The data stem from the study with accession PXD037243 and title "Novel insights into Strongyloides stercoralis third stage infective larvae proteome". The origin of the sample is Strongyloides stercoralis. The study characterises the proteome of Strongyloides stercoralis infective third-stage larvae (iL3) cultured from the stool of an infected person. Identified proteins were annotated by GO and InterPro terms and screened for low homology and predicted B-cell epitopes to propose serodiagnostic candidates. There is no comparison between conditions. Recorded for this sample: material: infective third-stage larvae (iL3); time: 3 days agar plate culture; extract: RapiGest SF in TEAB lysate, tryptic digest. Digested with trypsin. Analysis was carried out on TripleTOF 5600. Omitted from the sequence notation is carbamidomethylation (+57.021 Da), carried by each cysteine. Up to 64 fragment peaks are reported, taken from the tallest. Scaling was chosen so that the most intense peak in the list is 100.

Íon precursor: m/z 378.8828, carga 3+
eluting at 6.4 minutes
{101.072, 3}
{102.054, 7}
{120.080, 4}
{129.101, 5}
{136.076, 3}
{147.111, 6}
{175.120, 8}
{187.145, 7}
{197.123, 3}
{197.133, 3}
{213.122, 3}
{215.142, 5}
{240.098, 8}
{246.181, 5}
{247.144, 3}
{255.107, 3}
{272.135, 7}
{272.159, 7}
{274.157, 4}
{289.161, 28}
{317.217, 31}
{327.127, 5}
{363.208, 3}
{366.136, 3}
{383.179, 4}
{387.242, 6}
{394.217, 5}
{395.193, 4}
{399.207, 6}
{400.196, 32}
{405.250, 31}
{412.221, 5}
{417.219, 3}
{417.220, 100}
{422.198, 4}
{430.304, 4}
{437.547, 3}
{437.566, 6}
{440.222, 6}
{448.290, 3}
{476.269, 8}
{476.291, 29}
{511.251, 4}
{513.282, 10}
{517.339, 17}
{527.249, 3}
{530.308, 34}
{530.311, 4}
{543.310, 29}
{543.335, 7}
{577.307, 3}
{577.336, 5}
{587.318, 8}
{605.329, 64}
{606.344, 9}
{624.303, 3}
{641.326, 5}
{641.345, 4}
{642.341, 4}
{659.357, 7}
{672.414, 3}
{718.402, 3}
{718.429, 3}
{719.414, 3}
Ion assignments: 101.072 [Q immonium], 102.054 [E immonium], 136.076 [Y immonium], 175.120 [y1+], 272.135 [y2-NH3+], 274.157 [b2-H2O+], 289.161 [y2+], 387.242 [b3-H2O+], 399.207 [y3-H2O+], 400.196 [y3-NH3+], 405.250 [b3+], 417.220 [y3+], 448.290 [a4+], 476.291 [b4+], 513.282 [y4-NH3+], 530.308 [y4+], 577.336 [a5+], 587.318 [b5-H2O+], 605.329 [b5+], 641.345 [y5-H2O+], 659.357 [y5+], 718.402 [b6+]
Proposed peptide: KYIAELQNR (99%)
Molecular formula: C50H83N15O15; Explained intensity: 61%; Cleavages seen: 6 of 8; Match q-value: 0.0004; Source protein: Major antigen (A0A0K0ES28)